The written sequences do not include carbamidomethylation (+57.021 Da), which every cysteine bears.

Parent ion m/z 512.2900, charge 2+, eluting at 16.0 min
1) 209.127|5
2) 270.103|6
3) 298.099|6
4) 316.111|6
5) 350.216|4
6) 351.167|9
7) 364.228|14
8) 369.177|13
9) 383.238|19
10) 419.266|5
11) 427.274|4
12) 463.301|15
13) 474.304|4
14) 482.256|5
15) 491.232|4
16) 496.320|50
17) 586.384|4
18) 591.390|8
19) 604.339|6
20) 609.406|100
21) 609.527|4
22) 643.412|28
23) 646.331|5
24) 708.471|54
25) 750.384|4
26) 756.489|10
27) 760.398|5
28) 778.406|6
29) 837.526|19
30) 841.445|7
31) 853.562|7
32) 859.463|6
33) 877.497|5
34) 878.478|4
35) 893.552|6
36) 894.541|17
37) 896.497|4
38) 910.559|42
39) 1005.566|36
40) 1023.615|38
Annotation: y3+ +HVK = 383.238 | y4+ +L = 496.320 | y5+ +L = 609.406 | y6+ +V = 708.471 | y7+ +E = 837.526 | y7++ = 419.266 | y8+ +G = 894.541 | b3+ +EGE = 316.111 | b7+ = 778.406 | y8-NH3+ = 877.497 | b3-H2O+ = 298.099 | b7-H2O+ = 760.398 | b8-H2O+ = 859.463 | int LHV = 350.216 | int VLLH = 463.301
Putative peptide: EGEVLLHVK
Assignment confidence: secure, 99%
Not ruled out: none close
Modified residues: none; Formula: C46H78N12O14; Precursor mass error: -10.3 ppm; Backbone bonds with an ion: 7 of 8; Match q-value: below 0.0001; Species: Periconia digitata; Measured neutral mass: 1022.565 Da; Residues the ladder does not order: V8-K9

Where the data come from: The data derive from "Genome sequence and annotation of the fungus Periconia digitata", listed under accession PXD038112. Origin (species): Periconia digitata. Recorded for this sample: strain: Y3 (CNCM I-4278); material: mycelium. The protease here was trypsin. Note that the instrument was timsTOF Pro.